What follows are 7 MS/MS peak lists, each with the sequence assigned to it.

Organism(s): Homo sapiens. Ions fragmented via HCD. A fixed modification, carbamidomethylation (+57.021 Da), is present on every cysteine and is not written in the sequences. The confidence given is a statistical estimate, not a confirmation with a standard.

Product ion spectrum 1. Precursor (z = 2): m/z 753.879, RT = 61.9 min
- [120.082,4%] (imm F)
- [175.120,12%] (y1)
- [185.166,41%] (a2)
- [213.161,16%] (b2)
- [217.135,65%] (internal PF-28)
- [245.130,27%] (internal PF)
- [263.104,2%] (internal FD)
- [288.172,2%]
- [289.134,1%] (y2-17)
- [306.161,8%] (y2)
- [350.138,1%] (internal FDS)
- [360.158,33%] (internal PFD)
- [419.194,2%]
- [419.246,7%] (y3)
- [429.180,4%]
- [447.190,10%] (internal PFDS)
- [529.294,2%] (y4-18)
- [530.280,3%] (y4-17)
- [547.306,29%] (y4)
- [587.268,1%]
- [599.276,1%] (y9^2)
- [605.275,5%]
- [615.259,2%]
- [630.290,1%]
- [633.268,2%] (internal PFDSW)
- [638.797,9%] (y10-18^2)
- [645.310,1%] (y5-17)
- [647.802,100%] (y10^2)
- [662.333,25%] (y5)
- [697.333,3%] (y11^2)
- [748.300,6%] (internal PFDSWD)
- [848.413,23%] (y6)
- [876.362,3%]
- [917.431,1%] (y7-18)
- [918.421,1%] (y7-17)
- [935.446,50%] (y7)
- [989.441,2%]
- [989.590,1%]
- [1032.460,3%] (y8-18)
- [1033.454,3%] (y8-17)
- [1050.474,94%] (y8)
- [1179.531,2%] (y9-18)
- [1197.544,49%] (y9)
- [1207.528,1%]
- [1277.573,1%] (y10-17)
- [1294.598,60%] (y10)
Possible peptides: {"IVPFDSWDQLMR": "99%"}

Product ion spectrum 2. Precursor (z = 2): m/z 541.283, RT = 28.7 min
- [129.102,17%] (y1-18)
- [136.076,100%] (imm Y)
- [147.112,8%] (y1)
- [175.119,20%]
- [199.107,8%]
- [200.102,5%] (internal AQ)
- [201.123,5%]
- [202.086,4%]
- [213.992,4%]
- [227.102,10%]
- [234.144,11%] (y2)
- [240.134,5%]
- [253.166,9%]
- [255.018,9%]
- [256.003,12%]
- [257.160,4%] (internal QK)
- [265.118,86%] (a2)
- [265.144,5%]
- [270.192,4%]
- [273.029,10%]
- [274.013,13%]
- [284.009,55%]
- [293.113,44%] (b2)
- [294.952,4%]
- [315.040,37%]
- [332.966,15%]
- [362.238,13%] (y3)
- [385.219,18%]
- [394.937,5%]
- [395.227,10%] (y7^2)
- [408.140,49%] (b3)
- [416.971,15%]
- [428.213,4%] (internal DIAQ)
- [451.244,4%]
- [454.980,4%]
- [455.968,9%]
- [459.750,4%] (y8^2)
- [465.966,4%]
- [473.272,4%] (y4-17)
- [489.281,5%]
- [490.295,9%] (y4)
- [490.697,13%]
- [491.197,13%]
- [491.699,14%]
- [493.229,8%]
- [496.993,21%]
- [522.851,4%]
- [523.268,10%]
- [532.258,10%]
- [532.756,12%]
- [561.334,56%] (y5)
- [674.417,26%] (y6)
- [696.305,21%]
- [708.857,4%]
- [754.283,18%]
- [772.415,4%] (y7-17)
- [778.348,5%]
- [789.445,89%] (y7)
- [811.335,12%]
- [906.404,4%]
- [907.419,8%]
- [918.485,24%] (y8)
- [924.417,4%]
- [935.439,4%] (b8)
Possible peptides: {"YEDIAQKSK": "99%"}

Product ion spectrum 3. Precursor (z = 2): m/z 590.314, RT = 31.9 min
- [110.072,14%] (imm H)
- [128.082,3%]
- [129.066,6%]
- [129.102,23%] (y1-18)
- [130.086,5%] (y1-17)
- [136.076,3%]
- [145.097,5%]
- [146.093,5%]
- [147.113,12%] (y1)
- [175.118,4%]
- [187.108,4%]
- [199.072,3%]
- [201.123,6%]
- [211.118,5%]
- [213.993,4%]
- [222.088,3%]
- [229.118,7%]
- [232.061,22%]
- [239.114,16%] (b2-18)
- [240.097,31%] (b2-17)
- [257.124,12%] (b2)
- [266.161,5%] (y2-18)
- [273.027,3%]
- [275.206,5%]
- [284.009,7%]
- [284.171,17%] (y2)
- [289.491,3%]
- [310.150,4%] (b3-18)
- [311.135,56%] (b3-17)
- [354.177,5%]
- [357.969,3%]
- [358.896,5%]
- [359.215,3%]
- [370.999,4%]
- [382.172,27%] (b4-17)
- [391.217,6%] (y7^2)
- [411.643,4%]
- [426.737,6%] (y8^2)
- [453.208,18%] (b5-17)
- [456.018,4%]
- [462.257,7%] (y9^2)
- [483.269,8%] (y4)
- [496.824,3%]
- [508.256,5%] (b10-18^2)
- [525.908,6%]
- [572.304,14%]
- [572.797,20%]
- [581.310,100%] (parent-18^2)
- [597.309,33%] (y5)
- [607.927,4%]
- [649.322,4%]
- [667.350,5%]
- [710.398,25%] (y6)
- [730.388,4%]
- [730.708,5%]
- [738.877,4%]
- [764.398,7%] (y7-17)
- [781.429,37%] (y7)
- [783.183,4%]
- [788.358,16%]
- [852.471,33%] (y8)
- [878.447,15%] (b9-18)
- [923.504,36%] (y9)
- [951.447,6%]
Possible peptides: {"QQAAALNAQHK": "99%"}

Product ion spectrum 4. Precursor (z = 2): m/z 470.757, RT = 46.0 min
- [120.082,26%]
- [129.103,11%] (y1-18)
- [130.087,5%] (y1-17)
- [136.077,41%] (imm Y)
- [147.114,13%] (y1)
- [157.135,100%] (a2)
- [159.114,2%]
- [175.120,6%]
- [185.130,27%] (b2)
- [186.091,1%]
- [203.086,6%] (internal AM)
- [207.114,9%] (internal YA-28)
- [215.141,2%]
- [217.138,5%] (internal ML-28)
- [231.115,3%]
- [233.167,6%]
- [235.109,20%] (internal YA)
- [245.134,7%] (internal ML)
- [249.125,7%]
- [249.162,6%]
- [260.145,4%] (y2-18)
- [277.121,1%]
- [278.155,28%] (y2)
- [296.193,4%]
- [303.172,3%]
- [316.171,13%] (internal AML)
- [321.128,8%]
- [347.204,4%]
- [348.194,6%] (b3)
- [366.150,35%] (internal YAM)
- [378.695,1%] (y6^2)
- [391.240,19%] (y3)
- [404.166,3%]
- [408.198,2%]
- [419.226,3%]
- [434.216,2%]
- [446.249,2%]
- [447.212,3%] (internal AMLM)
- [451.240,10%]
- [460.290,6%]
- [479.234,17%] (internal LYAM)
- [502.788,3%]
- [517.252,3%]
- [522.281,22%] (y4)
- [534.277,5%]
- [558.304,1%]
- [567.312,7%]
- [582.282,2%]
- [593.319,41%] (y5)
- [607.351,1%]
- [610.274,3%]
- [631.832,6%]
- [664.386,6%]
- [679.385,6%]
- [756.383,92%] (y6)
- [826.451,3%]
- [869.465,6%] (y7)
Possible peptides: {"ALYAMLMK": "99%"}

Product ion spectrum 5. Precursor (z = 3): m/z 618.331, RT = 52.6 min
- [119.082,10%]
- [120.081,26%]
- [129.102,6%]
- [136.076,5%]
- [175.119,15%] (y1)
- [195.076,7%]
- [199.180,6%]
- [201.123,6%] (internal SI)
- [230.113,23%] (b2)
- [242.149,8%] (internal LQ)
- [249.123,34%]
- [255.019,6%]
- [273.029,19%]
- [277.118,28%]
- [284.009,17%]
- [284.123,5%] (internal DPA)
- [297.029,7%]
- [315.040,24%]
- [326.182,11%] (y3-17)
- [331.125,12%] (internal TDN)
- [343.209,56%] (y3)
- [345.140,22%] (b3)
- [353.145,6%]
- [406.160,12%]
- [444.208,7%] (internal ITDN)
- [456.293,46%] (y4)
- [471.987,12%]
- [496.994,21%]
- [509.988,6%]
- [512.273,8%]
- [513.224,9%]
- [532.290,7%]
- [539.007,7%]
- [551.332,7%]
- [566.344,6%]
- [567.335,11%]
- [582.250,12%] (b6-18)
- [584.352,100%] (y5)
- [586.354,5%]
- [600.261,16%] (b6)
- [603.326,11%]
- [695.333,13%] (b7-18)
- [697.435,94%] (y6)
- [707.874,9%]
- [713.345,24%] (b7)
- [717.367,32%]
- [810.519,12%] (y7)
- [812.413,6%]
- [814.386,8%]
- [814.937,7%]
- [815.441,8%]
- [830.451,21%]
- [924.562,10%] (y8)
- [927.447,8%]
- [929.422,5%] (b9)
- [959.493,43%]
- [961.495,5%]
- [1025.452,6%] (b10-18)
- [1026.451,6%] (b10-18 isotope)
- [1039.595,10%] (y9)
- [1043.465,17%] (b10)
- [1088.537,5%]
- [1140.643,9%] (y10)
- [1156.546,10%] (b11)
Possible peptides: {"TQDPASITDNLLQLPAR": "99%"}

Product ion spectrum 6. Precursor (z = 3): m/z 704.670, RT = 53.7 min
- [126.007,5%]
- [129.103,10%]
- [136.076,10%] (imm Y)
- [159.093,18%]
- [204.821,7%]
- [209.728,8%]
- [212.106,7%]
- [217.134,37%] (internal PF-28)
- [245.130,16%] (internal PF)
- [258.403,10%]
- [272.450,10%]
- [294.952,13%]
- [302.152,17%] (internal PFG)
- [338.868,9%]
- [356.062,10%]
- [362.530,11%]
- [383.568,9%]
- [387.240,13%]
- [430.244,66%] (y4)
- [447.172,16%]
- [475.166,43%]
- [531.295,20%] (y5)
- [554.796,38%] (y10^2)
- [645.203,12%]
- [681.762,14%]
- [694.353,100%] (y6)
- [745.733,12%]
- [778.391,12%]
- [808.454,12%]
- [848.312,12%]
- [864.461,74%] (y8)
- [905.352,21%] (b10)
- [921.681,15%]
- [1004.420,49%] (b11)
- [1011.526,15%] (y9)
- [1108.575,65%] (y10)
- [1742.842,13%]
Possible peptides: {"MGMDPSTAGGVPFGLYTPASR": "90%"}

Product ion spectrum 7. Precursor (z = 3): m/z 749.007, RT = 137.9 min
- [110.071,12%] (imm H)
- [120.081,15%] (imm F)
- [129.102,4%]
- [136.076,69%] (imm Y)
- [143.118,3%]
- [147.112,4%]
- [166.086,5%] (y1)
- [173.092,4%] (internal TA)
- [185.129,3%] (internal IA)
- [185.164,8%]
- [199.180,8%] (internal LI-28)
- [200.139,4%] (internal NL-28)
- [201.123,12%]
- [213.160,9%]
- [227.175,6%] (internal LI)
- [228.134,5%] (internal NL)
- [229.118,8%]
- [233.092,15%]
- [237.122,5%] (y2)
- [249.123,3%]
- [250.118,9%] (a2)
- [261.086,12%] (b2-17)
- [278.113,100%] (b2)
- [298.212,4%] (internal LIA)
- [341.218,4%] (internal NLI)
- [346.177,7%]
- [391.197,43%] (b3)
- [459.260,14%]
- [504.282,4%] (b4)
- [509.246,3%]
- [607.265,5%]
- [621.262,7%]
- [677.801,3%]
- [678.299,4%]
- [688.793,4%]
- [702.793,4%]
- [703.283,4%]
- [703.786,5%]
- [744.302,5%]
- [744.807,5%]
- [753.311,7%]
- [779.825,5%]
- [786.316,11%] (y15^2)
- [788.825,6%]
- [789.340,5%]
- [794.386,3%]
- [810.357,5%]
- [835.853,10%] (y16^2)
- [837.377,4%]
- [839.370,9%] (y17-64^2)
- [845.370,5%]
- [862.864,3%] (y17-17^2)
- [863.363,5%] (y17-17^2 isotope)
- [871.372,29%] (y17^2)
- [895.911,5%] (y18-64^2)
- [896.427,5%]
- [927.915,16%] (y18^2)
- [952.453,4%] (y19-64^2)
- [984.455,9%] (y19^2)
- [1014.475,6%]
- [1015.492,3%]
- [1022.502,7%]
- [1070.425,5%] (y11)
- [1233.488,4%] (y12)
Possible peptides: {"YNLIAVSNHYGGM[Oxidation]GGGHYTAF": "90%"}